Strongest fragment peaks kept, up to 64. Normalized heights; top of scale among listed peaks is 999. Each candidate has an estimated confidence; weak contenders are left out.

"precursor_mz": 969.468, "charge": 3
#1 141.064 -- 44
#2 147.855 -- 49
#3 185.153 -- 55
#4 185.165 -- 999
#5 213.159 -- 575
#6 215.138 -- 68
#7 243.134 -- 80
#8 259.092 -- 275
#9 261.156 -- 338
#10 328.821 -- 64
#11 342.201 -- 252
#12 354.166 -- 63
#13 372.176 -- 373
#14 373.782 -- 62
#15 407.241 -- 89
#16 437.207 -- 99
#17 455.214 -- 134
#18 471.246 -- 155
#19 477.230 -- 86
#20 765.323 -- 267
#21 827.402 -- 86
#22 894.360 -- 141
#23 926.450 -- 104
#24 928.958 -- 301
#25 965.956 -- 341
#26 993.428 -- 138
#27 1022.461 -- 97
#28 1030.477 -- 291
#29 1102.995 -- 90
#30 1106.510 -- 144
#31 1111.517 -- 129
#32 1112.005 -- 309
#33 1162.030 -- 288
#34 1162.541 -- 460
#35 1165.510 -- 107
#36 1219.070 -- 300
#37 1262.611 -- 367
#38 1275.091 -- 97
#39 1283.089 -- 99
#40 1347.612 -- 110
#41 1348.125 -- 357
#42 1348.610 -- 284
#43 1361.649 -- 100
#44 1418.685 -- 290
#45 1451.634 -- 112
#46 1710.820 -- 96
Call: VIEELTYEGYGPHGVGVIVEC(cam)QTDNK [likely, 70%]; or VIEEITYEGYGPHGVGVIVEC(cam)QTDNK [unlikely, 25%]
Leucine and isoleucine cannot be told apart here.
Observed mass: 2905.382 Da
Ions assigned (first sequence): 185.165 = a_2 | 213.159 = b_2 | 215.138 = internal LT | 243.134 = internal IE | 259.092 = internal EE | 261.156 = y_2 | 342.201 = b_3 | 354.166 = internal IEE-H2O | 372.176 = internal IEE | 471.246 = b_4 | 477.230 = y_4 | 765.323 = y_6 | 894.360 = y_7 | 993.428 = y_8 | 1102.995 = y_20-NH3^2+ | 1106.510 = y_9 | 1111.517 = y_20^2+ | 1162.030 = y_21^2+ | 1162.541 = y_21^2+ 13C | 1262.611 = y_11 | 1283.089 = y_23^2+ | 1347.612 = y_24^2+ | 1361.649 = y_12 | 1418.685 = y_13

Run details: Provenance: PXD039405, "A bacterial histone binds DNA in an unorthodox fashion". Sample details: organism: Bdellovibrio bacteriovorus; material: cells; extract: whole cell extract; method: Q Exactive, HCD, 120 min gradient. The digestion used trypsin. Note that fragmentation was by HCD.